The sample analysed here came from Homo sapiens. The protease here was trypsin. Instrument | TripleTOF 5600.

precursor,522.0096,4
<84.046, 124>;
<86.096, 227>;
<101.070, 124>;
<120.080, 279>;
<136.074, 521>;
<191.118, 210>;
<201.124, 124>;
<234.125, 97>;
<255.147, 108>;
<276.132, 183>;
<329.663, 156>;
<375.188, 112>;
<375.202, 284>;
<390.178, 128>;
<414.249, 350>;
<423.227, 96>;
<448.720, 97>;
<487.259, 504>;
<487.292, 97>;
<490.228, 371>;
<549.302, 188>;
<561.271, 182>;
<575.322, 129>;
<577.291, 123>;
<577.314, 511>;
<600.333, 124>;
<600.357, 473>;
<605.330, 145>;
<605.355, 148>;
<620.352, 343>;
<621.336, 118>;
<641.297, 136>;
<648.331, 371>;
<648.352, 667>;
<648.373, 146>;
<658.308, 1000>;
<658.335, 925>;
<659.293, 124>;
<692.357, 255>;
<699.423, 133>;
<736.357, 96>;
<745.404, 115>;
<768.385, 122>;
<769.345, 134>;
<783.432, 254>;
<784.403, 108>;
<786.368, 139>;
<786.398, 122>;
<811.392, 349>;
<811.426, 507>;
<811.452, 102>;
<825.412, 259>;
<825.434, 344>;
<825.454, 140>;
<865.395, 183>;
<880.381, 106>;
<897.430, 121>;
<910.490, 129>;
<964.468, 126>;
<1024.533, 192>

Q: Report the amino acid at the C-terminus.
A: Arginine, i.e. R.

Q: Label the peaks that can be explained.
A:
- 375.202: y3
- 490.228: y4
- 561.271: y5
- 658.308: y6
- 329.663: y6++
- 786.368: y7
- 414.249: b4
- 577.314: b5
- 648.352: b6
- 811.426: b7
- 910.490: b8
- 1024.533: b9
- 641.297: y6-NH3
- 768.385: y7-H2O
- 769.345: y7-NH3
- 897.430: y8-NH3
- 448.720: y8-H2O++
- 577.291: b10-H2O++
- 620.352: a6
- 201.124: int SL
- 390.178: int NFQ
- 84.046: imm(E-H2O)
- 86.096: imm(L/I)
- 120.080: imm(F)
- 136.074: imm(Y)

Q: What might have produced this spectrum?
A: RSLGYAYVNFQQPADAER
Confidence in the match: 99%

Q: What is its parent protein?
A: Polyadenylate-binding protein 1 (PABPC1, P11940), residues 50 to 67 (not unique: other genes encoding it, 1).

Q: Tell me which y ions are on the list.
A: y3, y4, y5, y6 and y7.

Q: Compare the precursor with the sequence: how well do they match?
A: Compared with the calculated m/z (522.0092), the error amounts to +0.8 ppm.